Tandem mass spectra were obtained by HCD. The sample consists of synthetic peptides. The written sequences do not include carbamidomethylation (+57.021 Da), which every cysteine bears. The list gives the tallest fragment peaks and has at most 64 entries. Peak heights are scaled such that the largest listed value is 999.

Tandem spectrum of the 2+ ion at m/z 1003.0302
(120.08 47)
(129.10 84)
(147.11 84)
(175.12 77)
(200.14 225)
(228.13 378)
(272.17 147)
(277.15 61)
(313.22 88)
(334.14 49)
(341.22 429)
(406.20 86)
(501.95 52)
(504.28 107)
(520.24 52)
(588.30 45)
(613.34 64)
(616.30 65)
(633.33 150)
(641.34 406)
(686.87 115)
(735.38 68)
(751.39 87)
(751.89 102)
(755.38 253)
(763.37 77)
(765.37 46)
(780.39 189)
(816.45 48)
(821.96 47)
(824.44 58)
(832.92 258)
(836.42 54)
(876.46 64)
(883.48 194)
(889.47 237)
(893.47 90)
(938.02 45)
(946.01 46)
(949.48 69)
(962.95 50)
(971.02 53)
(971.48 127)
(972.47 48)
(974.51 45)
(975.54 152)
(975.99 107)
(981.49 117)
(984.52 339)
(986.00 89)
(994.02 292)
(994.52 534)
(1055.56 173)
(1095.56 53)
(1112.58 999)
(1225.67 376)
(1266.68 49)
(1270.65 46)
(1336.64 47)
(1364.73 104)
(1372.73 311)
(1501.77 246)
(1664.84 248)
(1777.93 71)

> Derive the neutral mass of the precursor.
It is 2004.046 Da, since (m/z − 1.00728) × 2 gives that value.

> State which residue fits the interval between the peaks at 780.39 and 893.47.
With a residue mass of 113.08, leucine or isoleucine (L/I) matches the gap of 113.08.

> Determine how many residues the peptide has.
It has 18 residues.

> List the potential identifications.
NLLYEFLGATKNPSGQPR (99%)

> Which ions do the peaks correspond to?
1112.58 (y11) | 994.52 (prec-NH3++) | 341.22 (b3) | 641.34 (y6) | 228.13 (b2) | 1225.67 (y12) | 984.52 (y9) | 1372.73 (y13) | 994.02 (prec-H2O++) | 832.92 (y15++) | 755.38 (y7) | 1664.84 (y15) | 1501.77 (y14) | 889.47 (y16++) | 200.14 (a2) | 883.48 (y8) | 780.39 (b6) | 1055.56 (y10) | 633.33 (b5) | 272.17 (y2) | 686.87 (y13++) | 504.28 (b4) | 1364.73 (b12) | 751.89 (y14++ 13C) | 893.47 (b7) | 313.22 (a3) | 751.39 (y14++) | 406.20 (int. LYE) | 763.37 (b6-NH3) | 175.12 (y1) | 1777.93 (y16) | 616.30 (b5-NH3) | 876.46 (b7-NH3) | 613.34 (y12++) | 277.15 (int. LY) | 1095.56 (y11-NH3) | 120.08 (immonium F) | 946.01 (y17++)

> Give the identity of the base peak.
m/z 1112.58 is assigned as y11, that is, the last 11 residues (GATKNPSGQPR), charge 1+.

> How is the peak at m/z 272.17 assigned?
That's y2 at m/z 272.17, in other words the last 2 residues (PR), charge 1+.

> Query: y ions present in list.
y1, y2, y6, y7, y8, y9, y10, y11, y12, y13, y14, y15, y16 and y17.